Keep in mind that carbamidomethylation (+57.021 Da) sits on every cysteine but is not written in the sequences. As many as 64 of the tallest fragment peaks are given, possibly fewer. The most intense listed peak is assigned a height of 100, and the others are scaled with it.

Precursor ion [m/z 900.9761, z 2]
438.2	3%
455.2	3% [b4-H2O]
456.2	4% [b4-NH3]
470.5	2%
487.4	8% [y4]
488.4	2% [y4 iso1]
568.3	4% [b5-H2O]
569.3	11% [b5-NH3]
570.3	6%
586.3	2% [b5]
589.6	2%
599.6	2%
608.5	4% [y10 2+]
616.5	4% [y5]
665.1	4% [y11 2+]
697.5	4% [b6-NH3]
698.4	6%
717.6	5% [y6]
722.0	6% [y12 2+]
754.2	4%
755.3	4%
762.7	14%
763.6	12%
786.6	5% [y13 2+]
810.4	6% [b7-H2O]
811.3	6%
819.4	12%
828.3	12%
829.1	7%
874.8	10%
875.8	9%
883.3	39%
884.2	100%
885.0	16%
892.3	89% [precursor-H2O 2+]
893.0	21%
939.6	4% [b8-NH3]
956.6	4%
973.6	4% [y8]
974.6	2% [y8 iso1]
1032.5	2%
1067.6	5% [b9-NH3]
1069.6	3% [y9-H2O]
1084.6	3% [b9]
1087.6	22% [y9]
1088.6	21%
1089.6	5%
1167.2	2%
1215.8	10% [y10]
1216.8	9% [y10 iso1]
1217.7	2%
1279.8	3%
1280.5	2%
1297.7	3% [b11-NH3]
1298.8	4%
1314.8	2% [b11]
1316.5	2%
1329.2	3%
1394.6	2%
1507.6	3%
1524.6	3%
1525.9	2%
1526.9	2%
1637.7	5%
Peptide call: QTENLKNQQTENLLK
Reliability: near certain, 99%
Modified residues: none
Chemical formula: C75H129N23O28
Intensity explained: 39%
From protein: Protein FAM83B (FAM83B, Q5T0W9)
Protein's organism: Homo sapiens

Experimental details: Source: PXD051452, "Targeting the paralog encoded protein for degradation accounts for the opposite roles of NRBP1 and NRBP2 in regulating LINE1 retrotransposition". Origin (species): Homo sapiens. Experimental condition: strain: MCF-7; material: cells; extract: immunoprecipitate, in-gel trypsin digest. Peptides were generated by digestion with trypsin. Expect fragment mass errors of up to 0.5 m/z.